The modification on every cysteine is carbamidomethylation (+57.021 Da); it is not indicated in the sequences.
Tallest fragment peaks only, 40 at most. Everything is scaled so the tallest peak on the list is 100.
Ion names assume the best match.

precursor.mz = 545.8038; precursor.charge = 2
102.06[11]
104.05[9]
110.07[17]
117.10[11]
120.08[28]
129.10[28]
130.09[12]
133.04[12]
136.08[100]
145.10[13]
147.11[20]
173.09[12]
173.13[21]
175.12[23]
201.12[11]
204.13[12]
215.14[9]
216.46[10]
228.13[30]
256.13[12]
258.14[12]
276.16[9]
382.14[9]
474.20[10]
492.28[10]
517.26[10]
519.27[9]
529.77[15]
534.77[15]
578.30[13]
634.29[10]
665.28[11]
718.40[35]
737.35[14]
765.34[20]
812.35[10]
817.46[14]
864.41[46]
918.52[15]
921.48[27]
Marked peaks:
147.11 → y1
276.16 → y2
718.40 → y6
817.46 → y7
918.52 → y8
173.09 → b2
129.10 → y1-H2O
130.09 → y1-NH3
258.14 → y2-H2O
256.13 → b3-H2O
145.10 → a2
102.06 → imm E
Plausible peptides:
1. ATTVSEIIEK, confident
PTMs: none; Chemical formula: C47H83N11O18; Calculated monoisotopic mass: 1089.5918 Da; Precursor mass error: +1.2 ppm; Intensity explained: 27%; Backbone bonds with an ion: 5 of 9; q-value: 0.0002; Order taken from the database: A1-T2, S5-I8

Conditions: This one is from Homo sapiens. Conditions of this sample: material: brain tissue; clinical group: idiopathic Parkinson's disease. Digested with trypsin. Fragment spectra were generated by HCD and measured on Q Exactive HF.